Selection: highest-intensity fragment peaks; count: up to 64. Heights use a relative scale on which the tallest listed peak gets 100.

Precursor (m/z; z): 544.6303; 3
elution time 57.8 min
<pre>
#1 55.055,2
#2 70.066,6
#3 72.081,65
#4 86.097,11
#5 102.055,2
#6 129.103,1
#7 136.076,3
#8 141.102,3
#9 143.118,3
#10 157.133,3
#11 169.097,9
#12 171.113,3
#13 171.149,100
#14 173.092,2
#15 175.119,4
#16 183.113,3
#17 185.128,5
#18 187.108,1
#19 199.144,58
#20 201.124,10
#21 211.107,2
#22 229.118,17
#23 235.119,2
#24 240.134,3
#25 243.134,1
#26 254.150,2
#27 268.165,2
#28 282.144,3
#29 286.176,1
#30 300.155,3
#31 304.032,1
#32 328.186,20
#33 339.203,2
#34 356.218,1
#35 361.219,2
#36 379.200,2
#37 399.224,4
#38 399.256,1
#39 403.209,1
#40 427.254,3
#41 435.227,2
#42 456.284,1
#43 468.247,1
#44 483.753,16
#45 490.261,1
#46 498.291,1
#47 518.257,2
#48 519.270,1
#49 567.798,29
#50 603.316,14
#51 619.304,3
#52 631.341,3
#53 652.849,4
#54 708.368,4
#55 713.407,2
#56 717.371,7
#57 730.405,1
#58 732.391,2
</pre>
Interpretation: VVEVAPAPHLEESVR (high)
Monoisotopic mass: 1630.8679 Da
Precursor mass error: +0.7 ppm
Share of listed intensity explained: 92%
Backbone bonds with an ion: 12 of 14
Protein match: Pyruvate carboxylase (CNAG_05907, J9VP17)
Location: 291-305
Protein's organism: Cryptococcus neoformans
Order not fixed by the main ion series: S13-V14
Peak assignments:
m/z 70.07: immonium P
m/z 72.08: immonium V
m/z 86.10: immonium L/I
m/z 102.06: immonium E
m/z 141.10: internal-AP-CO
m/z 143.12: internal-VA-CO
m/z 169.10: internal-AP
m/z 171.11: internal-VA
m/z 171.15: a(2)
m/z 175.12: y(1)
m/z 187.11: internal-SV
m/z 199.14: b(2)
m/z 201.12: internal-VE-CO
m/z 211.11: internal-VE-H2O
m/z 229.12: internal-VE
m/z 235.12: internal-PH
m/z 240.13: internal-APA
m/z 243.13: internal-LE
m/z 268.17: internal-VAP
m/z 282.14: internal-EVA-H2O
m/z 300.16: internal-EVA
m/z 328.19: b(3)
m/z 339.20: internal-VAPA
m/z 361.22: y(3)
m/z 399.22: internal-VEVA
m/z 399.26: a(4)
m/z 403.21: internal-PAPH
m/z 427.25: b(4)
m/z 435.23: y(7)^2
m/z 483.75: y(8)^2
m/z 490.26: y(4)
m/z 498.29: b(5)
m/z 519.27: y(9)^2
m/z 567.80: y(10)^2
m/z 603.32: y(11)^2
m/z 619.30: y(5)
m/z 652.85: y(12)^2
m/z 708.37: y(13)-H2O^2
m/z 717.37: y(13)^2
m/z 732.39: y(6)

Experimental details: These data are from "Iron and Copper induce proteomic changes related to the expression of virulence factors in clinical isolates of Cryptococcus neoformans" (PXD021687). Organism: Cryptococcus neoformans VNI. Sample details: strain: clinical isolate 2807 (VNI); material: cytoplasmic protein extract of yeast cells; medium: minimal medium. Digestion of the proteins employed trypsin. The mass spectrometer used for acquisition was Q Exactive HF.